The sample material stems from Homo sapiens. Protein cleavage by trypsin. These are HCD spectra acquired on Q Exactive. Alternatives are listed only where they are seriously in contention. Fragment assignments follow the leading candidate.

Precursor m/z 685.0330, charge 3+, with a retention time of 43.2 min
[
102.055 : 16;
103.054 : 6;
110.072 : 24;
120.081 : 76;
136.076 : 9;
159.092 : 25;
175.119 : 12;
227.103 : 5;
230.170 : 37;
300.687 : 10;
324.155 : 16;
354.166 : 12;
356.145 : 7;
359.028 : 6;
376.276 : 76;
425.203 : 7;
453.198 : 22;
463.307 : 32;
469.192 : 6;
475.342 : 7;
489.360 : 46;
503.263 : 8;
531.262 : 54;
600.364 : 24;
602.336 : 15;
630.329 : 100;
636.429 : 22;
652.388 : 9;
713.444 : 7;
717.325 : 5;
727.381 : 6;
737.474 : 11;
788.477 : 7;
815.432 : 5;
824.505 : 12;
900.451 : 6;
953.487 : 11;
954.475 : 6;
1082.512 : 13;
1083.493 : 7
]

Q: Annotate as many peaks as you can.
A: 102.055 (immonium E), 120.081 (immonium F), 227.103 (internal-PE), 230.170 (whole tag), 324.155 (internal-PPE), 356.145 (internal-PEE), 376.276 (y1), 453.198 (internal-PPEE), 489.360 (y2), 503.263 (a3), 531.262 (b3), 602.336 (a4), 630.329 (b4), 636.429 (y3), 727.381 (b5), 737.474 (y4), 824.505 (y5), 953.487 (b7), 1082.512 (b8)

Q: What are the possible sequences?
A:
1. [TMT6plex]-DGEVPPEEFSTFIK[TMT6plex] (firm)

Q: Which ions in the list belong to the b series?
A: b3, b4, b5, b7 and b8.

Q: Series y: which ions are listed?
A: y1, y2, y3, y4 and y5.

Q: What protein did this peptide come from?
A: Peptidyl-prolyl cis-trans isomerase FKBP10 (FKBP10, Q96AY3), residues 514 to 527.